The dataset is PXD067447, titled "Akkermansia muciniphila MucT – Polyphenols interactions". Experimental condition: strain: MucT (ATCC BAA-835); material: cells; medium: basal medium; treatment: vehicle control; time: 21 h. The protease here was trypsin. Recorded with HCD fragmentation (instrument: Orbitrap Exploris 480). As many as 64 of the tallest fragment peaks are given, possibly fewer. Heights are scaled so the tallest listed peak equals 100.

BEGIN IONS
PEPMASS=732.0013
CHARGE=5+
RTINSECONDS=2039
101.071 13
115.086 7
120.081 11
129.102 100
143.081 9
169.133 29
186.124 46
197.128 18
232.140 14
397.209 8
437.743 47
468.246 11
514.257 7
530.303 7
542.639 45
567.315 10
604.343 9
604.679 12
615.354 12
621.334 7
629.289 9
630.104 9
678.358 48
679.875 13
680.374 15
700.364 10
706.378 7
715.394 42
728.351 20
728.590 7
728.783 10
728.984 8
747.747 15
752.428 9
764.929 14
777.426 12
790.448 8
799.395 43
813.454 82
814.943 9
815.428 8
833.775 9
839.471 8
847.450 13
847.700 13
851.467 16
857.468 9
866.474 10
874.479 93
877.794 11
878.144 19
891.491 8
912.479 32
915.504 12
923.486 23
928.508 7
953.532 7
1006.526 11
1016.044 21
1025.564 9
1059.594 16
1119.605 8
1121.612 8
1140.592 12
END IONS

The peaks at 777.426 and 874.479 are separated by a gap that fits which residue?
Here the gap is 97.053, a match for proline (P) with its residue mass of 97.053.

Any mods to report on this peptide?
Modifications to report: none.

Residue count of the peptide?
35 residues.

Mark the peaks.
101.07: Q immonium
115.09: a2
120.08: F immonium
143.08: b2
169.13: int(PV-CO)
186.12: int(GK)
197.13: int(PV)
232.14: y2
397.21: int(PVAE)
437.74: y8++
468.25: int(PVAEA)
530.30: y10++
542.64: y16+++
567.32: int(PVAEAV)
604.34: y18+++
604.68: y18+++ 13C
615.35: y12++
621.33: y5
629.29: b6
678.36: y6
679.88: y13++
680.37: y13++ 13C
700.36: a7
715.39: y14++
728.35: b7
728.59: precursor-NH3^5
747.75: y22+++
764.93: y15++
777.43: y7
790.45: y23+++
799.40: b8
813.45: y16++
839.47: y24+++
866.47: b25+++
874.48: y8
912.48: b9
915.50: y26+++
923.49: b17++
1016.04: b19++
1025.56: b10
1059.59: y10
1140.59: b11

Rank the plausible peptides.
AAQKDDVAIIDFKTTLDGKPVAEAVGKPVGFLEGR
Confidence: high

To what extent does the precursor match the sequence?
Theoretical m/z 731.9997; mass error +2.2 ppm.

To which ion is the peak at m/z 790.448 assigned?
It is y23+++ at m/z 790.448: the last 23 residues (KTTLDGKPVAEAVGKPVGFLEGR), charge 3+.

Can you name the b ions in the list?
b2, b6, b7, b8, b9, b10, b11, b17, b19 and b25.

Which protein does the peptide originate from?
Trigger factor (tig, B2UQZ3), residues 157 to 191.